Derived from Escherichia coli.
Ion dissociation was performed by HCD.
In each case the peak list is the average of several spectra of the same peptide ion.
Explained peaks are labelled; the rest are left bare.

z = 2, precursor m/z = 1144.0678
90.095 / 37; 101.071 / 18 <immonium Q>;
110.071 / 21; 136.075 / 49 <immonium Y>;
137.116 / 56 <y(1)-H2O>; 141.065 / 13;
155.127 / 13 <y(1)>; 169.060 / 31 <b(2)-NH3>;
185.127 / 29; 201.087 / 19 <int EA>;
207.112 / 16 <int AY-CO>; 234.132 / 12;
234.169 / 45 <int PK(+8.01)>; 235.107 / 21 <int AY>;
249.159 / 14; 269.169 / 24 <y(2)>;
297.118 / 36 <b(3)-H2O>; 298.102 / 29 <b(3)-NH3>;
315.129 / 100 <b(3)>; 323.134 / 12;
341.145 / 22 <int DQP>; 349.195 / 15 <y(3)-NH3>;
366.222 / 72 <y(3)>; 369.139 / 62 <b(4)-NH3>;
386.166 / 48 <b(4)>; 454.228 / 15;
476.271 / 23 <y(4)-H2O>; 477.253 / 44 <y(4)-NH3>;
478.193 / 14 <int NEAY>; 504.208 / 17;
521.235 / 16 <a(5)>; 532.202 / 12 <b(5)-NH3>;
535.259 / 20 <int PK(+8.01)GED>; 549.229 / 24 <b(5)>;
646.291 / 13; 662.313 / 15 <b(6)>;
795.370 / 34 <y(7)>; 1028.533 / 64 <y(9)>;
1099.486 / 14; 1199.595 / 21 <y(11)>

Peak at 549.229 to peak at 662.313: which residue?
With a residue mass of 113.084, leucine or isoleucine (L/I) matches the gap of 113.084.

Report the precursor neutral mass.
The neutral mass is 2286.121 Da, from (m/z − 1.00728) × 2.

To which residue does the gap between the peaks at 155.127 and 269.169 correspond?
That is a gap of 114.042, so it matches asparagine (N) (residue mass 114.043).

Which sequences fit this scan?
ANEAYLQGQLGNPK(+8.01)GEDQPNK(+8.01) (almost certain, 98%)